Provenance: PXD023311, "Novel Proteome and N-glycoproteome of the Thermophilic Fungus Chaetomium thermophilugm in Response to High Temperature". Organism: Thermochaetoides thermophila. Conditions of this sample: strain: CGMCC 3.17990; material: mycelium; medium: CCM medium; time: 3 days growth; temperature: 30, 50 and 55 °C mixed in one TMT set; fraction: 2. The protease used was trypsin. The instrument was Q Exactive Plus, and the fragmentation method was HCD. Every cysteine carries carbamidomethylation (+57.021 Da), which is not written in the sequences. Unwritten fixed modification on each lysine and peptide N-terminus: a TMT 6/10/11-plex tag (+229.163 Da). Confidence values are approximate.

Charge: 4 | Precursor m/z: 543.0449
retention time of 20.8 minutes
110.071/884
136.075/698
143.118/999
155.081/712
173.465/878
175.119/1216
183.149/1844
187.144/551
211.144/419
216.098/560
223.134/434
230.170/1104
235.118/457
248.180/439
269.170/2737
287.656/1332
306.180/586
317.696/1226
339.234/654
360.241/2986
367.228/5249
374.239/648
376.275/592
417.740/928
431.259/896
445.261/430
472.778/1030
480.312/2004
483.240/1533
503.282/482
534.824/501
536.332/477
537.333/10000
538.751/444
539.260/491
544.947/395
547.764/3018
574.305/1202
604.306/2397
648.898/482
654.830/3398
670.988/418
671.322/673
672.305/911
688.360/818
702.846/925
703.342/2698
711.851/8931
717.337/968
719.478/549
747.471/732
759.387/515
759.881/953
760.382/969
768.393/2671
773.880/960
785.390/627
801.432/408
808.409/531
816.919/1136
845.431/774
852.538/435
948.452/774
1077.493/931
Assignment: HLGPINTIEYIDENRR 0.99
Share of listed intensity explained: 82%; Cleavages seen: 12 of 15; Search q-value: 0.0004; Source protein: Uncharacterized protein (CTHT_0017830, G0S2N1); Protein positions: 382-397; Species: Chaetomium thermophilum; Neutral mass: 2168.150 Da; Order not shown by the fragments: Y10-D12, N14-R15
Assignments: 175.119 is y1 | 445.261 is y3 | 223.134 is y3²⁺ | 574.305 is y4 | 287.656 is y4²⁺ | 483.240 is y7²⁺ | 547.764 is y8²⁺ | 604.306 is y9²⁺ | 654.830 is y10²⁺ | 711.851 is y11²⁺ | 768.393 is y12²⁺ | 816.919 is y13²⁺ | 544.947 is y13³⁺ | 845.431 is y14²⁺ | 367.228 is b1 | 480.312 is b2 | 537.333 is b3 | 269.170 is b3²⁺ | 317.696 is b4²⁺ | 747.471 is b5 | 374.239 is b5²⁺ | 431.259 is b6²⁺ | 671.322 is y5-H2O | 672.305 is y5-NH3 | 785.390 is y6-NH3 | 948.452 is y7-NH3 | 1077.493 is y8-NH3 | 702.846 is y11-H2O²⁺ | 703.342 is y11-NH3²⁺ | 759.387 is y12-H2O²⁺ | 759.881 is y12-NH3²⁺ | 808.409 is y13-NH3²⁺ | 472.778 is b7-H2O²⁺ | 339.234 is a1 | 719.478 is a5 | 155.081 is GP internal | 183.149 is PI-CO internal | 211.144 is PI internal | 216.098 is NT internal | 110.071 is imm. H | 136.075 is imm. Y | 230.170 is whole tag | 760.382 is y12-NH3²⁺ 13C